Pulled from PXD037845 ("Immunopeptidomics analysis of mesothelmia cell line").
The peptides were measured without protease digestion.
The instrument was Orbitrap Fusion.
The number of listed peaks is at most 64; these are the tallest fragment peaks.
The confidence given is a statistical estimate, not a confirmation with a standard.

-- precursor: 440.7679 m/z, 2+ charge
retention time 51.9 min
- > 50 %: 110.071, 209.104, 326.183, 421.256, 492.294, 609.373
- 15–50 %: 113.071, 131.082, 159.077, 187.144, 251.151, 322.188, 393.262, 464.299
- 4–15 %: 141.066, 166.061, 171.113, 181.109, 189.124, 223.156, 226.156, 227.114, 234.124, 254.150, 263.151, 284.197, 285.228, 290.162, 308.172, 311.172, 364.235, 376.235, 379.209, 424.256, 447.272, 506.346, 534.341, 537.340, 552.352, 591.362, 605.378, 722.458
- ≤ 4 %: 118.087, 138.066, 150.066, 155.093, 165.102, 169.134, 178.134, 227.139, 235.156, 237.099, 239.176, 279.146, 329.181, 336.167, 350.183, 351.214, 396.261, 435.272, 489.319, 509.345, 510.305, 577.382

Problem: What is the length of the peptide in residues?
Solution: 9 residues.

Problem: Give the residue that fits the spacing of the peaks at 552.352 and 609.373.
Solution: That is a gap of 57.021, so it matches glycine (G) (residue mass 57.021).

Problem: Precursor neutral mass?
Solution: The neutral mass is 879.521 Da, from (m/z − 1.00728) × 2.

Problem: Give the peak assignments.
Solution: 118.087 (y1 +V) | 189.124 (y2 +A) | 326.183 (y3 +H) | 552.352 (y5 +LI) | 609.373 (y6 +G) | 722.458 (y7 +I) | 159.077 (b2 +GT) | 329.181 (b4 +IG) | 171.113 (y2-H2O) | 308.172 (y3-H2O) | 421.256 (y4-H2O) | 141.066 (b2-H2O) | 254.150 (b3-H2O) | 311.172 (b4-H2O) | 424.256 (b5-H2O) | 537.340 (b6-H2O) | 131.082 (a2) | 284.197 (internal IGL) | 322.188 (internal IHA) | 364.235 (internal LIH) | 435.272 (internal LIHA) | 110.071 (imm. H)

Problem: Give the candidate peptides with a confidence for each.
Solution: GTIGLIHAV
Posterior probability: 99%